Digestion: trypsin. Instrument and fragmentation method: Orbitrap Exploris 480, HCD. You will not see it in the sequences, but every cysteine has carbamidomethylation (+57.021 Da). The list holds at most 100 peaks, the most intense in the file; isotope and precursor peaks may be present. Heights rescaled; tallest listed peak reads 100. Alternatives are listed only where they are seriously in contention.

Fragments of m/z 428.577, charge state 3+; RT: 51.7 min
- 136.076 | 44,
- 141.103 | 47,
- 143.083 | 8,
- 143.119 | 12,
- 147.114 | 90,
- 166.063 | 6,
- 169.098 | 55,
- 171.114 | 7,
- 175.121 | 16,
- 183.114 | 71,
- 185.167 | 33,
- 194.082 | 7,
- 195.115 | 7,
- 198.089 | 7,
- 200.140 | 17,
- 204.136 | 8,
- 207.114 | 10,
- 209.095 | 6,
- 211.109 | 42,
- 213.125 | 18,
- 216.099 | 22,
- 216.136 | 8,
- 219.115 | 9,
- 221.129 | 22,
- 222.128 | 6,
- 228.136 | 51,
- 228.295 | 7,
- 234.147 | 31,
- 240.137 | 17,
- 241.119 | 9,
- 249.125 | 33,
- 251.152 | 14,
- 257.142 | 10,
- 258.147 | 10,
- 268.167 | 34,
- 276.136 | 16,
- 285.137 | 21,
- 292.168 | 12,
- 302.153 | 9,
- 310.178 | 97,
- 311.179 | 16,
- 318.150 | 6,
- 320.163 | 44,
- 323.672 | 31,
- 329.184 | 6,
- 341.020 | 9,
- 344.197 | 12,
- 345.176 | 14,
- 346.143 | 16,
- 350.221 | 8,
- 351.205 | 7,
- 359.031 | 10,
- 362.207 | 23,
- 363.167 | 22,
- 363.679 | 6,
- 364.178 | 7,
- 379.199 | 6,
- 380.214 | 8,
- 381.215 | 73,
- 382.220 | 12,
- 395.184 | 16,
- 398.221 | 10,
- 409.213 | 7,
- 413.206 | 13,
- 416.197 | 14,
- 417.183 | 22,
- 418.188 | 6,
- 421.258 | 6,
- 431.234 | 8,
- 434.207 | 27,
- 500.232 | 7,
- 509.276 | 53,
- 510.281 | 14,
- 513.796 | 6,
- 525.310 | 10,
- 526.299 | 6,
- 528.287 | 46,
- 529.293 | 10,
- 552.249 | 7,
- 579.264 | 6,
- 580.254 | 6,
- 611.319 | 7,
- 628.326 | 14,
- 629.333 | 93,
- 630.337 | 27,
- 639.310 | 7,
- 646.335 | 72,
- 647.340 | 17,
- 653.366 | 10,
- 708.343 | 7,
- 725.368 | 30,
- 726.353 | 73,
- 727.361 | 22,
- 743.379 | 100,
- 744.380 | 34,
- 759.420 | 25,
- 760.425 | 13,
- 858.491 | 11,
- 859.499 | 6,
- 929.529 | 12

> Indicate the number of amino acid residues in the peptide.
A total of 11 residues.

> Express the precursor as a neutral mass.
First m/z − 1.00728, then × 3: 1282.709 Da.

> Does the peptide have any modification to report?
None.

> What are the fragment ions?
y1 147.114, y2 234.147, y3 362.207, y4 509.276, y5 646.335, y5++ 323.672, y6 759.420, y6++ 380.214, y7 858.491, y8 929.529, y9++ 513.796, b2 258.147, b5 525.310, y2-H2O 216.136, y3-H2O 344.197, y3-NH3 345.176, y5-H2O 628.326, b2-H2O 240.137, b2-NH3 241.119, b3-H2O++ 169.098, b4-NH3 409.213, int PAV 268.167, int VIH 350.221, int FQS 363.167, int IHF 398.221, int AVIH 421.258, int HFQS 500.232, y4 13C 510.281, y5 13C 647.340, y6 13C 760.425, y7 13C 859.499

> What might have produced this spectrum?
1) KEPAVIHFQSK (99%)

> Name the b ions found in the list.
b2 and b5.